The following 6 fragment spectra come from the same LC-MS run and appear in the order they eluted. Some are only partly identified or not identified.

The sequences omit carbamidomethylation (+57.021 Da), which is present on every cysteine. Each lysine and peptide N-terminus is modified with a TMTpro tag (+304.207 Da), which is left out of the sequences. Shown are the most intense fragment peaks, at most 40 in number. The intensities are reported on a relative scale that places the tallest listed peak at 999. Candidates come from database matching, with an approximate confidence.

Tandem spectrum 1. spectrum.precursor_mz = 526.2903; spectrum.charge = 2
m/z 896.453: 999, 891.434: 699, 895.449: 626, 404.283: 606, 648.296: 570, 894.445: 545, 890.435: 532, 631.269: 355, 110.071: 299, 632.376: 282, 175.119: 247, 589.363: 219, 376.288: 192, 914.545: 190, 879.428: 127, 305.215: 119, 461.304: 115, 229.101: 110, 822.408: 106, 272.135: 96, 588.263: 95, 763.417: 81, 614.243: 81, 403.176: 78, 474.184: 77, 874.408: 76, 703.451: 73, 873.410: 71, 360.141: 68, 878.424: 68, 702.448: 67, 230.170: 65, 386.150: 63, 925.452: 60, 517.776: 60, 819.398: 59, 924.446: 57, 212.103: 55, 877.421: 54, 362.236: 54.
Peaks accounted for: no assignments
Proposed sequence: none found

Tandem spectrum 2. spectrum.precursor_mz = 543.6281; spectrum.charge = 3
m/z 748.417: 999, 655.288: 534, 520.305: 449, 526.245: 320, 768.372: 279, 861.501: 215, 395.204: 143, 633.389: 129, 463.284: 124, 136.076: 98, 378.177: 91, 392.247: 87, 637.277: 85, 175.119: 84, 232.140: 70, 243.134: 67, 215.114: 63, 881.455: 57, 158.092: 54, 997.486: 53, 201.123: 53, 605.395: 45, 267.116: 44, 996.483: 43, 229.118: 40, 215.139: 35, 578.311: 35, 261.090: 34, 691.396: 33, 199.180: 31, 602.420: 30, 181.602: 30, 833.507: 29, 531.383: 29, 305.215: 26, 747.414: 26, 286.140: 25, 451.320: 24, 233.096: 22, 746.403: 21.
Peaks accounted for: no assignments
Proposed sequence: unknown

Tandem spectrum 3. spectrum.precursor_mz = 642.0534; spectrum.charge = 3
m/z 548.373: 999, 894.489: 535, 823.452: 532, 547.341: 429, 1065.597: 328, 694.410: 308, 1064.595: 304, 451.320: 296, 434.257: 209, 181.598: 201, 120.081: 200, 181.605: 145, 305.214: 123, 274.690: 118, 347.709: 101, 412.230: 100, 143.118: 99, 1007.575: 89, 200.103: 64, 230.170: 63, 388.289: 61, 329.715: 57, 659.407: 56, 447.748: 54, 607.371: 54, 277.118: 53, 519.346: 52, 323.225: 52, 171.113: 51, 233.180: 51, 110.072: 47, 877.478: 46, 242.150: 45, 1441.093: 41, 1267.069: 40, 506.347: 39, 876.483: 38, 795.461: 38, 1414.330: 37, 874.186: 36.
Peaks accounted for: no assignments
Proposed sequence: unassigned

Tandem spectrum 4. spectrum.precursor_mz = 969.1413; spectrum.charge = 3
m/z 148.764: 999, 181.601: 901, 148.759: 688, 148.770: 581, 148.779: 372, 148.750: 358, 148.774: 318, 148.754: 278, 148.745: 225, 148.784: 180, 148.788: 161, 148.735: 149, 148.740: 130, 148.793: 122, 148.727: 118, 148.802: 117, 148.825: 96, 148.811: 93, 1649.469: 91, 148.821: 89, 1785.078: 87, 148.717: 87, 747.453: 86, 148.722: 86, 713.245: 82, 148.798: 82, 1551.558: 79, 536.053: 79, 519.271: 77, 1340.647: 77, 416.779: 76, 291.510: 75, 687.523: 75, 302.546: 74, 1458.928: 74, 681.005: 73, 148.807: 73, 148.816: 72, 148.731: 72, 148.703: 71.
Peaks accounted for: no assignments
Proposed sequence: not identified

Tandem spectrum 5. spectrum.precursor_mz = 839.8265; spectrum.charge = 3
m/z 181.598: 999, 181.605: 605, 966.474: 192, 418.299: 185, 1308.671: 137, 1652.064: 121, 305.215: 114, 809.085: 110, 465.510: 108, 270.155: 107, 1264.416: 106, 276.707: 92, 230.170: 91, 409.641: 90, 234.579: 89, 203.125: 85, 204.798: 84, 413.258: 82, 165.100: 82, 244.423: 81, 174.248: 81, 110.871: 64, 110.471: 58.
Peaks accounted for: no assignments
Proposed sequence: no reliable match

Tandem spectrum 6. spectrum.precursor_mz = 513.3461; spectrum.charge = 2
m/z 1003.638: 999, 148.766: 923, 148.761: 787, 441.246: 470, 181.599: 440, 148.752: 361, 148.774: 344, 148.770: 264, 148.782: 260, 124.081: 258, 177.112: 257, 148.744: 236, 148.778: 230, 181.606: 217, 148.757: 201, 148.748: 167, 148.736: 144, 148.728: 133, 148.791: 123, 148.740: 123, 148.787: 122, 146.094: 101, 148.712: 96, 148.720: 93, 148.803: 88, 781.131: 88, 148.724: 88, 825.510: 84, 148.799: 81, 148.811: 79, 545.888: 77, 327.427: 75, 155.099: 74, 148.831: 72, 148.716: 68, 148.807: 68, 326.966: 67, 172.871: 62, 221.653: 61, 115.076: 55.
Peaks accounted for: no assignments
Proposed sequence: unassigned

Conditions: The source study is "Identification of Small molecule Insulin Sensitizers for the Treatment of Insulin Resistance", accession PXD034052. The sample analysed here came from Mus musculus. The digestion used trypsin. Setup: Orbitrap Eclipse, HCD.